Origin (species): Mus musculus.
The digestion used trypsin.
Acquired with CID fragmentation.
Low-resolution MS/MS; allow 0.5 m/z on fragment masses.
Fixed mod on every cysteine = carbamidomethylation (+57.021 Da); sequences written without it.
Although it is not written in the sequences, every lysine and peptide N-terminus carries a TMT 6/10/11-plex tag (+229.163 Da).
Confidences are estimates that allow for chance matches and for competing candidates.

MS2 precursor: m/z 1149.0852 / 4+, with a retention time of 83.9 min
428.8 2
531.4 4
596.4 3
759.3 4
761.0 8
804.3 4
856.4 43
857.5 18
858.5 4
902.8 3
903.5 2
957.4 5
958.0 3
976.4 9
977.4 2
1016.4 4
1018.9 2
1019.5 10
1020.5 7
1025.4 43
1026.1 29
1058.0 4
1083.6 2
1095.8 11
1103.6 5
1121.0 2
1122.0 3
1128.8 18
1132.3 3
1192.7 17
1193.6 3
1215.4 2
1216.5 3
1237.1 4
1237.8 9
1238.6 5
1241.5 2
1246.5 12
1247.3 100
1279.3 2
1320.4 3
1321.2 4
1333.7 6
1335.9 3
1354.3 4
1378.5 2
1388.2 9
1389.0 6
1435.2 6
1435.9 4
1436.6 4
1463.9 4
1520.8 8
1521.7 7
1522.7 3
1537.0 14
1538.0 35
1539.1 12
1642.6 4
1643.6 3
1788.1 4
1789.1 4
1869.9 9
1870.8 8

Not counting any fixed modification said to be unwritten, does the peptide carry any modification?
Modifications to report: none.

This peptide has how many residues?
Length: 31 residues.

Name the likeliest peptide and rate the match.
#1 DEDKDKVGNIEYFGMGGYYGFPLQYYPYYGK	0.99

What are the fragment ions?
596.4: y3+; 856.4: y5+; 428.8: y5++; 1019.5: y6+; 1520.8: y10+; 761.0: y10++; 1026.1: y14++; 531.4: b5++; 1215.4: b15++; 1435.2: b19++; 1463.9: b20++; 976.4: b20+++; 1537.0: b21++; 1025.4: b21+++; 1642.6: b23++; 1788.1: b25++; 1192.7: b25+++; 1869.9: y13-H2O+ or b26++; 857.5: y5+ isotope; 1020.5: y6+ isotope; 1521.7: y10+ isotope